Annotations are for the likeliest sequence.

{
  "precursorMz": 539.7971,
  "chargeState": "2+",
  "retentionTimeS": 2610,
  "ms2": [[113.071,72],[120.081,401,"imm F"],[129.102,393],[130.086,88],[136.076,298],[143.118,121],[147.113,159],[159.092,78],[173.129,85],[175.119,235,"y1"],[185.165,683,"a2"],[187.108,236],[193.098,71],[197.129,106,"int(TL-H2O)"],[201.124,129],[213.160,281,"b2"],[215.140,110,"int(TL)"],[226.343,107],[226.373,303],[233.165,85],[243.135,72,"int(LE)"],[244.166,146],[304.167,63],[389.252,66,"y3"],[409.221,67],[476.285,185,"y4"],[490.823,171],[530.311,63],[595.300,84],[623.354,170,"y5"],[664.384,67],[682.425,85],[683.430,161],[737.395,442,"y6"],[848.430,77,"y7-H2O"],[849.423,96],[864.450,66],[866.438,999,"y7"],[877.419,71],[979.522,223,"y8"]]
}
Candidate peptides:
1. VLENFSTLR, secure
Modified residues: none | Chemical formula: C48H79N13O15 | Matched intensity: 55% | From protein: E3 ubiquitin-protein ligase TRIM37 (TRIM37, O94972) | Neutral mass: 1077.580 Da | Cleavage: one end was not made by the enzyme | Residues whose order the peaks leave open: T7-L8

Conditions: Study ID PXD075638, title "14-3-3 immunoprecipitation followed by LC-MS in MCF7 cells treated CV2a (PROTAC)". Sample source (organism): Homo sapiens. Recorded for this sample: strain: MCF7; material: cells; extract: pan-14-3-3 immunoprecipitation. Enzyme used for proteolysis: trypsin. Note that the data were acquired on Orbitrap Exploris 480 with HCD fragmentation.